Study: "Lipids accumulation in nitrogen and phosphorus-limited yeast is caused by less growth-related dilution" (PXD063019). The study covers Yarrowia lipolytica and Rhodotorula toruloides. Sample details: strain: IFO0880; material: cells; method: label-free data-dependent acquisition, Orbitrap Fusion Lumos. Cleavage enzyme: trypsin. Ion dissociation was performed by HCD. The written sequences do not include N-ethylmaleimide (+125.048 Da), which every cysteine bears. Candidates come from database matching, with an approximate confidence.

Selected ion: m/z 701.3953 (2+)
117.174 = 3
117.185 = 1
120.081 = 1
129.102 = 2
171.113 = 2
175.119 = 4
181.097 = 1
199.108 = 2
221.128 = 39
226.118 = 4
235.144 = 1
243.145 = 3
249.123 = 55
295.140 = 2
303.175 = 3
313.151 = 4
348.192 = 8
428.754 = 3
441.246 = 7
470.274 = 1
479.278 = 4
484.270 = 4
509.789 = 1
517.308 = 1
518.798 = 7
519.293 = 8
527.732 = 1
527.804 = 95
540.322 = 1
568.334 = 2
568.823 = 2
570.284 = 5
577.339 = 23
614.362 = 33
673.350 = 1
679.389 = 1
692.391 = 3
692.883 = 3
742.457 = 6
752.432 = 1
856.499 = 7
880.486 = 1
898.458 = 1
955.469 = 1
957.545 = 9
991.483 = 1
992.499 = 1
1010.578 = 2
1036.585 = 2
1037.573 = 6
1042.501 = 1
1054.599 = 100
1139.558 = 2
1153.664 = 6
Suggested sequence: TFVPTNKPTIQR (near certain)
Theoretical neutral mass: 1400.7776 Da
Mass error: -1.1 ppm
Share of listed intensity explained: 92%
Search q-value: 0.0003
Residues whose order the peaks leave open: T1-F2, T9-I10
What each peak is:
y1: 175.12
y2: 303.18
y4: 517.31
y5: 614.36
y6: 742.46
y7: 856.50
y7^2: 428.75
y8: 957.55
y8^2: 479.28
y9: 1054.60
y9^2: 527.80
y10: 1153.66
y10^2: 577.34
b2: 249.12
b3: 348.19
y8-18^2: 470.27
y9-18: 1036.59
y9-17: 1037.57
y9-18^2: 518.80
y9-17^2: 519.29
y10-18^2: 568.33
y10-17^2: 568.82
a2: 221.13
prec-18^2: 692.39
prec-17^2: 692.88
int PT-28: 171.11
int PT-18: 181.10
int PT: 199.11
int NK: 243.15
int PTN-18: 295.14
int PTN: 313.15
int PTNK: 441.25
imm. F: 120.08